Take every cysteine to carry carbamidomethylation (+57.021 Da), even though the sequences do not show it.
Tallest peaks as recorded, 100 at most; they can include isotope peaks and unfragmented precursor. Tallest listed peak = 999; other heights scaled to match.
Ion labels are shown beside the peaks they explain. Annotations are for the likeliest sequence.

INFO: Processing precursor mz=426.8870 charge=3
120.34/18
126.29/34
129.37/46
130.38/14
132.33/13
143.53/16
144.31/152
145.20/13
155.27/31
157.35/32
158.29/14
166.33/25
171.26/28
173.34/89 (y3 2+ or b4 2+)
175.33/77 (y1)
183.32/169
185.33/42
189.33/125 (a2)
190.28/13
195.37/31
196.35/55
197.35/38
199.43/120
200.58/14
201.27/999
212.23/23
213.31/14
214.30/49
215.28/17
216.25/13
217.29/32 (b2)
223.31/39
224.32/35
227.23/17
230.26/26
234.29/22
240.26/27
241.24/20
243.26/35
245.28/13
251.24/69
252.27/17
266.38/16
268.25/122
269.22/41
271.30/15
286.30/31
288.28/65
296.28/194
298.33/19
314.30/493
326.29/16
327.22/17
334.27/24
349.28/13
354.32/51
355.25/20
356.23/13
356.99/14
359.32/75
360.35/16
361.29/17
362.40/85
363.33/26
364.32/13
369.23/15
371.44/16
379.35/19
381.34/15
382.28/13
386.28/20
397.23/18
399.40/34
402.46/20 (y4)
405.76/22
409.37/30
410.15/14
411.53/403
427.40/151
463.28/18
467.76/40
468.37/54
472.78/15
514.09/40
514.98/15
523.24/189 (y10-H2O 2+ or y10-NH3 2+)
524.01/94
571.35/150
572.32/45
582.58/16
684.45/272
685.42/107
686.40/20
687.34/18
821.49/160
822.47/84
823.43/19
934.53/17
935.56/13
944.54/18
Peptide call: DTAGQEKFGGLR 0.50
Observed mass: 1277.639 Da

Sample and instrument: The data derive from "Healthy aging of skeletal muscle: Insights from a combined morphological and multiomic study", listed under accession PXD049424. The sample was taken from Homo sapiens. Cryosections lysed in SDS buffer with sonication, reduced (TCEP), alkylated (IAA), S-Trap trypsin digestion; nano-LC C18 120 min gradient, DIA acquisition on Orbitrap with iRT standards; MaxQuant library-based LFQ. Recorded for this sample: material: skeletal muscle biopsy; clinical group: healthy (no neuromuscular disorder); extract: whole tissue protein lysate, tryptic digest. Enzyme: trypsin. The measurements used Orbitrap Fusion Lumos as the mass spectrometer and HCD for fragmentation. Fragments were measured at unit resolution, so match them within 0.5 m/z.